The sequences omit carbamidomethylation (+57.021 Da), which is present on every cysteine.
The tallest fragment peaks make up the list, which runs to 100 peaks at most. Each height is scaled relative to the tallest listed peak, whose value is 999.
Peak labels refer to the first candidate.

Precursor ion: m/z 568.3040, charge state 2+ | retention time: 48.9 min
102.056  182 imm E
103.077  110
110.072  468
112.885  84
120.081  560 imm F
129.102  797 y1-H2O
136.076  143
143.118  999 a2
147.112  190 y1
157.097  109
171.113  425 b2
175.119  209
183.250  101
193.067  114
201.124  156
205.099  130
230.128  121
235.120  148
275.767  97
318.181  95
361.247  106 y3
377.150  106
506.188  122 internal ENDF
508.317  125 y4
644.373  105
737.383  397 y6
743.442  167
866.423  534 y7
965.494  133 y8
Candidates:
1. GLVENDFLTK: very strong
Mods: none
Monoisotopic mass: 1134.5921 Da
Mass error: +1.2 ppm
Protein's organism: Homo sapiens
Order not shown by the fragments: G1-L2, N5-D6, L8-T9

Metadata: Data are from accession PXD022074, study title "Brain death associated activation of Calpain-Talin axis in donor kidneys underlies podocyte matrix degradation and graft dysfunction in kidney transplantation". Source species: Homo sapiens. Experimental condition: run type: fraction series; material: kidney cortex biopsy, pooled; fraction: gel slice 05. Protein digestion was performed with trypsin. Measurements were performed with Q Exactive HF as the instrument.